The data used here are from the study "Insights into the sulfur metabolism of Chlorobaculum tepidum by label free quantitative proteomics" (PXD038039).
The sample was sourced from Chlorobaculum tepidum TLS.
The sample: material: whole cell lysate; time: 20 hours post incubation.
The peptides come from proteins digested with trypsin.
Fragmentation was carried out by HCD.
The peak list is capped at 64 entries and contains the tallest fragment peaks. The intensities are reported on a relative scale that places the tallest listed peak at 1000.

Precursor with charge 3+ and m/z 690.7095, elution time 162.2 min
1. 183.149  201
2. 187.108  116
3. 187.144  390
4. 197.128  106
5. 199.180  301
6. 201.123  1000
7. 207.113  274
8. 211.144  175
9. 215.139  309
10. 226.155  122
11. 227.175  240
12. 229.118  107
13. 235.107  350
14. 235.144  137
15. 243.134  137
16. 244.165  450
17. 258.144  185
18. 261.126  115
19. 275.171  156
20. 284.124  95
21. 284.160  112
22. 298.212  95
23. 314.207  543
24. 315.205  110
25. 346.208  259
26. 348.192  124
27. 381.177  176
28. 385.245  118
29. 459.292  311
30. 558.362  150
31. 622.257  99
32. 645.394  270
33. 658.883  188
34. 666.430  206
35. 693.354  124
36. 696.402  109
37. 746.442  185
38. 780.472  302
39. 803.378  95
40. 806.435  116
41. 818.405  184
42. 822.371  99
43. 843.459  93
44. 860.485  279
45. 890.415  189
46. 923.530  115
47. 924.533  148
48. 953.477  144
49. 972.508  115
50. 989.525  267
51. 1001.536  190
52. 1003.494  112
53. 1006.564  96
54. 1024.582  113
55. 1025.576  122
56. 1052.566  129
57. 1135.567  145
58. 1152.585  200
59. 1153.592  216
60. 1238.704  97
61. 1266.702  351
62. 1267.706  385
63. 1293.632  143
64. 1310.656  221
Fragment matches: 275.17: y2, 346.21: y3, 459.29: y4, 558.36: y5, 645.39: y6, 746.44: y7, 860.49: y8, 989.53: y9, 1152.59: y10, 1310.66: y12, 201.12: b2, 314.21: b3, 258.14: y2-NH3, 843.46: y8-NH3, 1135.57: y10-NH3, 1293.63: y12-NH3, 298.21: internal LIA, 348.19: internal IAY, 1153.59: y10 M+1
Assignment: SILIAYVSAYENTSVLAQK
P(correct): 0.99
Precursor error: +1.1 ppm | Bond coverage: 12 of 18 | Species: Chlorobaculum tepidum | Observed mass: 2069.107 Da | Order not shown by the fragments: S1-I2, I4-V7, S8-A9, Q18-K19